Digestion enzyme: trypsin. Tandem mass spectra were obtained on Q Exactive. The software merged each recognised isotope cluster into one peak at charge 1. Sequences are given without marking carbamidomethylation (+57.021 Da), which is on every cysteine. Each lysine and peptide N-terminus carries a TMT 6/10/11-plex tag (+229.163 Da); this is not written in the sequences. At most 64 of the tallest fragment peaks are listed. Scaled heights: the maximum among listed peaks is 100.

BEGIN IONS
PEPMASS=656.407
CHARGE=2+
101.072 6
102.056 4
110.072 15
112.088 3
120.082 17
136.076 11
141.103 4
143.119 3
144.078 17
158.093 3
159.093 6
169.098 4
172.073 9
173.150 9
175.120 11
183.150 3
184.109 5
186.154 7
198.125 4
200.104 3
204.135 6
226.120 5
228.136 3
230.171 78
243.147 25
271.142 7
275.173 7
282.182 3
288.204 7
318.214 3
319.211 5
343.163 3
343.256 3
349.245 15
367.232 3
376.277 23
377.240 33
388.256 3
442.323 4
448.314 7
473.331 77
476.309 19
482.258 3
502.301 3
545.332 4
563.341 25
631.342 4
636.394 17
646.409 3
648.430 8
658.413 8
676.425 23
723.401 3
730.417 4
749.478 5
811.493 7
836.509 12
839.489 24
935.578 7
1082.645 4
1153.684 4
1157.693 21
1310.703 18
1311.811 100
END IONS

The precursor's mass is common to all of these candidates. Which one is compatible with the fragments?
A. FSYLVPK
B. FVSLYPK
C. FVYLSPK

Which one? B, FVSLYPK. Matched b and y ions by option: 5 for A, 11 for B and 7 for C.

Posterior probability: 99%
Assigned peaks:
p 1311.811
intact tag 230.171
y2 473.331
b1 377.240
b3 563.341
b5 839.489
y1 376.277
b4 676.425
b2 476.309
Imm-F 120.082
y3 636.394
a1 349.245
y5 836.509
Imm-Y 136.076
a4 648.430
b4-H2O 658.413
y6 935.578
a2 448.314
a5 811.493
y4 749.478
b3-H2O 545.332